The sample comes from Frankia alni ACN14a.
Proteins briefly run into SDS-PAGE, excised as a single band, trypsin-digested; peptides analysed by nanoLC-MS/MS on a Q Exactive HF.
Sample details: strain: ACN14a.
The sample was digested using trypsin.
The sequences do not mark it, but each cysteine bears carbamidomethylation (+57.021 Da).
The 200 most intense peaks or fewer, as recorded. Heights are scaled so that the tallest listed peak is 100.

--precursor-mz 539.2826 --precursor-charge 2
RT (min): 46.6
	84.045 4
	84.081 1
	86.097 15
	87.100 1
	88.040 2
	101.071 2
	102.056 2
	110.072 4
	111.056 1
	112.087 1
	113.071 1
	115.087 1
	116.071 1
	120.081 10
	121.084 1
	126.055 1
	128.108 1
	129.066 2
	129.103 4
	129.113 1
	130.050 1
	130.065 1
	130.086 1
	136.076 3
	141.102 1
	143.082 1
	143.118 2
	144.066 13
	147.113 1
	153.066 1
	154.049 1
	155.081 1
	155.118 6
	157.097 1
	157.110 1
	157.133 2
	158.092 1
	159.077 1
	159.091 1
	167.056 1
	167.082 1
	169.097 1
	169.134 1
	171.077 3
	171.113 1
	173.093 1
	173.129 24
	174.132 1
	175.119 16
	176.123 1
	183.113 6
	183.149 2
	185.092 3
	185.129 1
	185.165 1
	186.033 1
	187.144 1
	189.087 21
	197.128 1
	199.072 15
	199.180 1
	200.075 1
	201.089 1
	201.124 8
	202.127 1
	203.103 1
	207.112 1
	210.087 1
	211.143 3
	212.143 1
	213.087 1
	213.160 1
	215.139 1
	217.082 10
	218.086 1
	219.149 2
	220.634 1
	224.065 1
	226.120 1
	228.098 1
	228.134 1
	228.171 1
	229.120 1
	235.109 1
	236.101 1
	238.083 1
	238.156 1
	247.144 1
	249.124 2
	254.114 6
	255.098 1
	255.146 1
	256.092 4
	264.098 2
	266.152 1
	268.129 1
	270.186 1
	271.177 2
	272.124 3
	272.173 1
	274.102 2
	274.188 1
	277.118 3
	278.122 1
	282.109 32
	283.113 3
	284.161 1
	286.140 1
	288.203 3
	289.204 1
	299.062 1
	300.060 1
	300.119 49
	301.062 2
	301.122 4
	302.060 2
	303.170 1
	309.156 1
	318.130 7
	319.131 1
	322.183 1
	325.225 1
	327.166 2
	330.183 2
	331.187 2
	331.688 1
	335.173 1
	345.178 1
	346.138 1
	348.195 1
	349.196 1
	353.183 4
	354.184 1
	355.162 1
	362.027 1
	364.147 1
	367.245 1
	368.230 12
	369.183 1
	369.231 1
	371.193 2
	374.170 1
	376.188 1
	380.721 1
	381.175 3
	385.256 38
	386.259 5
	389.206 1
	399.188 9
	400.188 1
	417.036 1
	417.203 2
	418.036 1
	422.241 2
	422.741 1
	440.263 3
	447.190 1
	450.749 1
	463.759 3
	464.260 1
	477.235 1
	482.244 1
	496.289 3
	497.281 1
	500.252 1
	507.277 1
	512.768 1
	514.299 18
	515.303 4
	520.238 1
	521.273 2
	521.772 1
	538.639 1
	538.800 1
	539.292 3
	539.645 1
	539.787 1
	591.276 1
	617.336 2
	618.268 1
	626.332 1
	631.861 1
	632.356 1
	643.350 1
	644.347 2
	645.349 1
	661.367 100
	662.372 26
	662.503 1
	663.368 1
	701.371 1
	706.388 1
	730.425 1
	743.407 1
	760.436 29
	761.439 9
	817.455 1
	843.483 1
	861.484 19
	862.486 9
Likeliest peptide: DTTVFEPLR (confidence 99%)
Monoisotopic mass: 1076.5502 Da | Error: +0.4 ppm | Bonds covered: 7 of 8 | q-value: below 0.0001 | Protein: Maltokinase (FRAAL5901, Q0RDE3) | Neutral mass: 1076.551 Da | Order taken from the database: D1-T2
Annotated peaks:
| m/z | ion |
|---|---|
| 84.045 | imm. E-H2O |
| 86.097 | imm. L/I |
| 87.100 | imm. L/I M+1 |
| 88.040 | a_1 |
| 102.056 | imm. E |
| 112.087 | imm. R-NH3 |
| 120.081 | imm. F |
| 121.084 | imm. F M+1 |
| 129.113 | imm. R |
| 157.110 | y_1-H2O |
| 158.092 | y_1-NH3 |
| 173.129 | internal TV-CO |
| 174.132 | internal TV-CO M+1 |
| 175.119 | y_1 |
| 176.123 | y_1 M+1 |
| 183.113 | internal TV-H2O |
| 183.149 | internal PL-CO |
| 185.092 | internal TT-H2O |
| 189.087 | a_2 |
| 199.072 | b_2-H2O |
| 200.075 | b_2-H2O M+1 |
| 201.124 | internal TV |
| 202.127 | internal TV M+1 |
| 203.103 | internal TT |
| 211.143 | internal PL |
| 217.082 | b_2 |
| 218.086 | b_2 M+1 |
| 219.149 | internal VF-CO |
| 247.144 | internal VF |
| 249.124 | internal FE-CO |
| 271.177 | y_2-NH3 |
| 277.118 | internal FE |
| 278.122 | internal FE M+1 |
| 288.203 | y_2 |
| 289.204 | y_2 M+1 |
| 300.119 | b_3-H2O |
| 301.122 | b_3-H2O M+1 |
| 318.130 | b_3 |
| 319.131 | b_3 M+1 |
| 322.183 | y_5-H2O++ |
| 330.183 | internal TVF-H2O |
| 331.187 | y_5++ |
| 331.688 | y_5++ M+1 |
| 348.195 | internal TVF |
| 367.245 | y_3-H2O |
| 368.230 | y_3-NH3 |
| 369.231 | y_3-NH3 M+1 |
| 374.170 | internal FEP |
| 376.188 | internal VFE |
| 380.721 | y_6++ |
| 385.256 | y_3 |
| 386.259 | y_3 M+1 |
| 389.206 | a_4 |
| 399.188 | b_4-H2O |
| 400.188 | b_4-H2O M+1 |
| 417.203 | b_4 |
| 422.241 | y_7-H2O++ |
| 422.741 | y_7-H2O++ M+1 |
| 477.235 | internal TVFE |
| 496.289 | y_4-H2O |
| 514.299 | y_4 |
| 515.303 | y_4 M+1 |
| 644.347 | y_5-NH3 |
| 645.349 | y_5-NH3 M+1 |
| 661.367 | y_5 |
| 662.372 | y_5 M+1 |
| 743.407 | y_6-NH3 |
| 760.436 | y_6 |
| 761.439 | y_6 M+1 |
| 861.484 | y_7 |
| 862.486 | y_7 M+1 |